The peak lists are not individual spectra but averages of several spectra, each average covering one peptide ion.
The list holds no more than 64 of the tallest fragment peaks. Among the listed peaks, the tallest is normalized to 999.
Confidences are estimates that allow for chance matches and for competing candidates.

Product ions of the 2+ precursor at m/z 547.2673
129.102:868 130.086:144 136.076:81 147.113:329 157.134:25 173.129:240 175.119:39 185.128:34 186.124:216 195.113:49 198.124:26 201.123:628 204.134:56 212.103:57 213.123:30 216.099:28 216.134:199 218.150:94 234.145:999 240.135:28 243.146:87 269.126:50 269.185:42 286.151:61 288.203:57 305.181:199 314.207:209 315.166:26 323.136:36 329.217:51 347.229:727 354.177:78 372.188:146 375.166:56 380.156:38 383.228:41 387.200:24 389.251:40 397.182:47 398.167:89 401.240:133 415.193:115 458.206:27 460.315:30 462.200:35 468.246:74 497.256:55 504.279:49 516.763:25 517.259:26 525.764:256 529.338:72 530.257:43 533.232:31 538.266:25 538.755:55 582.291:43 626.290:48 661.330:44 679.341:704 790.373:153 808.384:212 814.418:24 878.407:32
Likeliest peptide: (carb)-GGKEPNYSAK
Confidence in the match: 0.98
Chemical formula: C46H72N14O17; Calculated monoisotopic mass: 1092.5200 Da; Share of listed intensity explained: 50%; Source protein: Phospho-2-dehydro-3-deoxyheptonate aldolase, Phe-sensitive (aroG, P0AB91); Protein positions: 235-244; Order taken from the database: G2-K3
Labelled peaks: 147.113 is y_1, 218.150 is y_2, 305.181 is y_3, 468.246 is y_4, 582.291 is y_5, 679.341 is y_6, 808.384 is y_7, 497.256 is y_9++, 286.151 is b_3, 415.193 is b_4, 626.290 is b_6, 129.102 is y_1-H2O, 130.086 is y_1-NH3, 201.123 is y_2-NH3, 661.330 is y_6-H2O, 790.373 is y_7-H2O, 269.126 is b_3-NH3, 397.182 is b_4-H2O, 398.167 is b_4-NH3, 387.200 is a_4, 538.266 is prec-H2O++, 538.755 is prec-NH3++, 315.166 is int. GKE, 375.166 is int. PNY, 462.200 is int. PNYS, 533.232 is int. PNYSA, 136.076 is immonium Y

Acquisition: The sample was taken from Escherichia coli. Fragmentation | HCD.